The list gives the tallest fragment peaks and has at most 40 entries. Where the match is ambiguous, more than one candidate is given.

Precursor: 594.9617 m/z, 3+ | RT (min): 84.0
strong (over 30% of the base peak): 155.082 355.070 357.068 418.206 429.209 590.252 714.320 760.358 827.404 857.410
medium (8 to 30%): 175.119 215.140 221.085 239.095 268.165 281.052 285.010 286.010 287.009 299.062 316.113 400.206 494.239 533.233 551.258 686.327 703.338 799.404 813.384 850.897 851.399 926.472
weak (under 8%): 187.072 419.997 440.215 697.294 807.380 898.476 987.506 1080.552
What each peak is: 175.119: y(1) +R; 418.206: y(4) +AGD; 533.233: y(5) +D; 590.252: y(6) +G; 703.338: y(7) +L; 760.358: y(8) +G; 857.410: y(9) +P; 429.209: y(9)(2+); 494.239: b(4); 551.258: b(5) +G; 714.320: b(6) +Y; 827.404: b(7) +I; 926.472: b(8) +V; 1080.552: b(10) +PG; 697.294: b(6)-NH3; 686.327: a(6); 799.404: a(7); 898.476: a(8); 155.082: internal PG; 187.072: internal DA; 268.165: internal PGL; 440.215: internal PGLGD
First choice: LNEHGYIVPGLGDAGDR [firm, 99%]
PTMs: none | Formula: C77H119N23O26 | Share of listed intensity explained: 65% | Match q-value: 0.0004

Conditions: Organism(s): Streptococcus pneumoniae D39. The study examines how the conserved streptococcal S protein (Ess) coordinates cell wall repair and modification in Streptococcus pneumoniae. Proteins interacting with the S protein were identified by GFP-Trap pull-down of a GFP-Ess fusion strain compared with a strain expressing GFP alone as a negative control, followed by LC-MS/MS. Recorded for this sample: strain: D39; material: cell lysate; medium: C+Y medium; time: exponential phase (OD600 0.2); extract: GFP-Trap pull-down. Digest: trypsin. Data acquired on Orbitrap Exploris 480.